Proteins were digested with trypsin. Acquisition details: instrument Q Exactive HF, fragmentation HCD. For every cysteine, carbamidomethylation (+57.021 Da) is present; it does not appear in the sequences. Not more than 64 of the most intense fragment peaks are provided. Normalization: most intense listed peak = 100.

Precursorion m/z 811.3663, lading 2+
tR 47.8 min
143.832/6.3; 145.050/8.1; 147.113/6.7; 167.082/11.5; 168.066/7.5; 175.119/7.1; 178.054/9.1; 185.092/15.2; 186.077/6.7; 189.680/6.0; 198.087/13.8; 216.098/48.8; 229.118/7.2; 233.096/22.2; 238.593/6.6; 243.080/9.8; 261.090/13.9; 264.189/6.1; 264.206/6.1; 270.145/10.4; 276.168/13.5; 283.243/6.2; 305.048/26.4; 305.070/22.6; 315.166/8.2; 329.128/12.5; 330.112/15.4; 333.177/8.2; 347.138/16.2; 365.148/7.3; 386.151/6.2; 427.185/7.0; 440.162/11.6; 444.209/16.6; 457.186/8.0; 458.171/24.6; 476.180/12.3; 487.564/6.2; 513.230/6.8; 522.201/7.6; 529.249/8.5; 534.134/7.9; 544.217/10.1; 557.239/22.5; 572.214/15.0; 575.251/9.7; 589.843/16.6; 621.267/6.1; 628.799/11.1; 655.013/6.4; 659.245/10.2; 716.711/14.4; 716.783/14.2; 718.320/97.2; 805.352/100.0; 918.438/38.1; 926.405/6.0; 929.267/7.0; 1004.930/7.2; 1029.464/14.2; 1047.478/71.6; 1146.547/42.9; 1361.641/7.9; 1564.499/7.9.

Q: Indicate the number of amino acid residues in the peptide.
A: Number of residues: 14.

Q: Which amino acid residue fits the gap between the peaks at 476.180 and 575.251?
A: Gap 99.071: valine (V), residue mass 99.068.

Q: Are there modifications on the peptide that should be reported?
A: None.

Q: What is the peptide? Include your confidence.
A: EMSQVEISPCQADK (confidence 99%)

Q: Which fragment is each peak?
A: 805.352 (y7) | 718.320 (y6) | 1047.478 (y9) | 216.098 (int SQ) | 1146.547 (y10) | 918.438 (y8) | 458.171 (b4-H2O) | 557.239 (b5-H2O) | 233.096 (a2) | 444.209 (y4-NH3) | 347.138 (int MSQ) | 330.112 (b3-H2O) | 185.092 (int SP) | 572.214 (int PCQAD) | 1029.464 (y9-H2O) | 261.090 (b2) | 198.087 (int SQ-H2O) | 329.128 (int MSQ-H2O) | 476.180 (b4) | 167.082 (int SP-H2O) | 628.799 (y11-H2O^2) | 243.080 (b2-H2O) | 575.251 (b5) | 333.177 (y3) | 315.166 (y3-H2O) | 457.186 (int PCQA) | 1361.641 (y12) | 229.118 (int VE) | 147.113 (y1) | 386.151 (int PCQ) | 621.267 (y5)